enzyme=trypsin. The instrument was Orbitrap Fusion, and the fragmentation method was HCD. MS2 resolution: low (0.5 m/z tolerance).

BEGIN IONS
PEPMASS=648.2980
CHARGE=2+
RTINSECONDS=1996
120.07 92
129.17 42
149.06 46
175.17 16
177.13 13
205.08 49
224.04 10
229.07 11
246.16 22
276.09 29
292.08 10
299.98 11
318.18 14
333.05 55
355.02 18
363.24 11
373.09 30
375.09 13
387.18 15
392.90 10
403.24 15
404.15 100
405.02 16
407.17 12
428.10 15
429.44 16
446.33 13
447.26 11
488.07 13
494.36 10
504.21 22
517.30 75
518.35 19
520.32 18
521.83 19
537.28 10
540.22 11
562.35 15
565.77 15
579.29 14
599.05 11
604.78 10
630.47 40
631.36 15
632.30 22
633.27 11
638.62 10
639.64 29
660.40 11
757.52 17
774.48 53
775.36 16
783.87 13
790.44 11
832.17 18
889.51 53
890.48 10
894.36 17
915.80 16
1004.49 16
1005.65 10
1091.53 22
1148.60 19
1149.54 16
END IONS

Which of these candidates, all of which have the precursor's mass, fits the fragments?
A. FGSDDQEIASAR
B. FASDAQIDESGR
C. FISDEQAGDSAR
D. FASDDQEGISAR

Answer: A (FGSDDQEIASAR).

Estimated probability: 0.99
Ion assignments: 175.17: y_1; 246.16: y_2; 333.05: y_3; 404.15: y_4; 517.30: y_5; 774.48: y_7; 889.51: y_8; 1004.49: y_9; 1091.53: y_10; 1148.60: y_11; 205.08: b_2; 292.08: b_3; 407.17: b_4; 229.07: y_2-17; 387.18: y_4-17; 504.21: b_5-18; 632.30: b_6-18; 177.13: a_2; 405.02: y_4 iso1; 518.35: y_5 iso1; 633.27: b_6-18 iso1; 775.36: y_7 iso1; 890.48: y_8 iso1; 1005.65: y_9 iso1; 1149.54: y_11 iso1